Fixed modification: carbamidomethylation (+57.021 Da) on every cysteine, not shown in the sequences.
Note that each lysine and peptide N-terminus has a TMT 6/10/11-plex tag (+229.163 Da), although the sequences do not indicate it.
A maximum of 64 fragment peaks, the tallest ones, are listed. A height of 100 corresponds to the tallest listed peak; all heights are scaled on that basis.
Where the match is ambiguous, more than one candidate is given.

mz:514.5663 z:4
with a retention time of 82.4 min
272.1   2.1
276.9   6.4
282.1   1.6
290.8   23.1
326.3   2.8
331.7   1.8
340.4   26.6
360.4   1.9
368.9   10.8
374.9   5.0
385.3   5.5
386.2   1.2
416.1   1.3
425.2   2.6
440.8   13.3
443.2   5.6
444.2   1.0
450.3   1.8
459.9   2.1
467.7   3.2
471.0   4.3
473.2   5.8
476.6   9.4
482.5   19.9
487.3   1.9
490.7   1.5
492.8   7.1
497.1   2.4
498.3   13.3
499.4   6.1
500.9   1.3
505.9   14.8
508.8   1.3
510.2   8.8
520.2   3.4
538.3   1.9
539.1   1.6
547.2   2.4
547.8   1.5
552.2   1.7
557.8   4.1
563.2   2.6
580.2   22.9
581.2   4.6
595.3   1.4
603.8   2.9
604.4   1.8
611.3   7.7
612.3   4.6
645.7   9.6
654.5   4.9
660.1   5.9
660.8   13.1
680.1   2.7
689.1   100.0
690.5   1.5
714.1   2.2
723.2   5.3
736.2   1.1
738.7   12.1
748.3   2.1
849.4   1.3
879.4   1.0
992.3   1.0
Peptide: VNHVGPFLLTHLLLPR (near certain, 99%)
Calculated monoisotopic mass: 2054.2356 Da | Mass error: +0.2 ppm | Intensity explained: 64% | Backbone bonds with an ion: 8 of 15 | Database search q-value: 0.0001 | Neutral mass: 2054.236 Da | Order taken from the database: V1-N2, P6-T10, H11-L12, P15-R16
Peak labels: y2 272.1; b3++ 290.8; b4++ 340.4; b5++ 368.9; y6++ 374.9; y3 385.3; y3 isotope 386.2; y11+++ 440.8; b2 443.2; b2 isotope 444.2; y4 498.3; parent-H2O++++ 510.2; b3 580.2; b3 isotope 581.2; b10-H2O++ or b10-NH3++ 645.7; b10++ 654.5; y11++ 660.8; y12++ 689.1; y13++ 738.7; y6 748.3

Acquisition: Biological source: Mus musculus. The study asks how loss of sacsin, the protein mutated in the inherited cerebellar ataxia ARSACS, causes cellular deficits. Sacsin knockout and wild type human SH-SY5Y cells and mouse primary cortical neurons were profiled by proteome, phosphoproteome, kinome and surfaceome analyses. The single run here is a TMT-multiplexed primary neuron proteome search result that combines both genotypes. The enzyme used for digestion was trypsin. Fragmentation type: CID. The fragment scans are low resolution (about ±0.5 m/z).